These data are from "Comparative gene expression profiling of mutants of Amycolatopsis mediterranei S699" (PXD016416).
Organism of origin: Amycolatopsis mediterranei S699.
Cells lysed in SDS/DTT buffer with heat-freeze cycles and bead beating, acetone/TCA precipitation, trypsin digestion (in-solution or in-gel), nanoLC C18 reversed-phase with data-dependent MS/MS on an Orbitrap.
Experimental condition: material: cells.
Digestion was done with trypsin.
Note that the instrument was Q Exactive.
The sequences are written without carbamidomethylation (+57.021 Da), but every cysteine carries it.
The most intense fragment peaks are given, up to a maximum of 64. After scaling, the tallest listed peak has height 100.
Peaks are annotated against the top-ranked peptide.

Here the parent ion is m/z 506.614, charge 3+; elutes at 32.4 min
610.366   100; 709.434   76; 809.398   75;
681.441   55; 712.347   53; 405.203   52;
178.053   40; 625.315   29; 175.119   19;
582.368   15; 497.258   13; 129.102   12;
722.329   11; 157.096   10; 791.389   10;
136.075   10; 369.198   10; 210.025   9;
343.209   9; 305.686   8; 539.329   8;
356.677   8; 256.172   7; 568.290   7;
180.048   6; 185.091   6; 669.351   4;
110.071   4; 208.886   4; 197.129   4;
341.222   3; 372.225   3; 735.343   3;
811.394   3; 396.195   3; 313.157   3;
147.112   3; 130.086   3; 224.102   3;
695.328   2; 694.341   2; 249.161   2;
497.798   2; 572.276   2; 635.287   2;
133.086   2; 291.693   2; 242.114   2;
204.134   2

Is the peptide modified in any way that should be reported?
None to report.

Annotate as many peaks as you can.
175.119 -> y1 +R; 369.198 -> y3 +GH; 497.258 -> y4 +Q; 568.290 -> y5 +A; 625.315 -> y6 +G; 313.157 -> y6++; 712.347 -> y7 +S; 356.677 -> y7++; 809.398 -> y8 +P; 405.203 -> y8++; 343.209 -> b3 +VSR; 539.329 -> b5 +PV; 610.366 -> b6 +A; 305.686 -> b6++; 709.434 -> b7 +V; 694.341 -> y7-H2O; 791.389 -> y8-H2O; 396.195 -> y8-H2O++; 582.368 -> a6; 681.441 -> a7; 157.096 -> internal PS-CO; 185.091 -> internal PS; 197.129 -> internal PV; 224.102 -> internal PSG-H2O; 242.114 -> internal PSG; 110.071 -> imm. H

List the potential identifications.
VSRPVAVPSGAQGHR
Est. probability: 0.99

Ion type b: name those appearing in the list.
b3, b5, b6 and b7.

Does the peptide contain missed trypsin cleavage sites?
No missed cleavages.

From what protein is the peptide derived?
Aspartate ammonia-lyase (RAM_12240, A0A9R0NUM2), residues 319 to 333.